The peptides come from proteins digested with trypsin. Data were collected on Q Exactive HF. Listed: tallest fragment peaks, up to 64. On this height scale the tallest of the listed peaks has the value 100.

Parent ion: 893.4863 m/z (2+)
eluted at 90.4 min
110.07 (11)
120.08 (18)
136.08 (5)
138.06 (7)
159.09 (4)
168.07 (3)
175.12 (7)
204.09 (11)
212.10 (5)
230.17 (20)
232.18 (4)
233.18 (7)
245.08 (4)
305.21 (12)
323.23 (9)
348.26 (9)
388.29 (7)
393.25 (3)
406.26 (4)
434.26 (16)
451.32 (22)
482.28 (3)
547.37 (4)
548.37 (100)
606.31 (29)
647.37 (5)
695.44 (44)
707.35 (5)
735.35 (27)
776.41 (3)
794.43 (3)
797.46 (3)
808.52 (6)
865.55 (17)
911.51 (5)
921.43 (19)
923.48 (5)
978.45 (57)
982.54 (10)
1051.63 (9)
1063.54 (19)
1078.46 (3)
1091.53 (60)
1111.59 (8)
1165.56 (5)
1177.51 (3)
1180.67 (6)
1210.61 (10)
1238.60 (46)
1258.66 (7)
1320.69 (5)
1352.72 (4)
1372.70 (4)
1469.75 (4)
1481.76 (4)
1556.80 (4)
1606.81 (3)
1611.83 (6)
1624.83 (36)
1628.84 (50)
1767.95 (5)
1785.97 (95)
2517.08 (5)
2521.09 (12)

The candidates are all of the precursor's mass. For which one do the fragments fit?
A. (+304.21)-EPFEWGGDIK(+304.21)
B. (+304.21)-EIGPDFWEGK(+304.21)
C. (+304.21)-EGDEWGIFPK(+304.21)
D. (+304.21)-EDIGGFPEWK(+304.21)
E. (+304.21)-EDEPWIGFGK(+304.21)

Candidate C: (+304.21)-EGDEWGIFPK(+304.21). Count the b and y ions that match: 3 for A, 3 for B, 15 for C, 5 for D and 3 for E.

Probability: 99%
Identified fragments:
m/z 120.08: immonium F
m/z 159.09: immonium W
m/z 245.08: int(DE)
m/z 305.21: cleaved tag
m/z 406.26: a1
m/z 434.26: b1
m/z 451.32: y1
m/z 548.37: y2
m/z 606.31: b3
m/z 695.44: y3
m/z 707.35: a4
m/z 735.35: b4
m/z 808.52: y4
m/z 865.55: y5
m/z 921.43: b5
m/z 978.45: b6
m/z 1051.63: y6
m/z 1063.54: a7
m/z 1091.53: b7
m/z 1180.67: y7
m/z 1210.61: a8
m/z 1238.60: b8
m/z 1352.72: y9
m/z 1785.97: p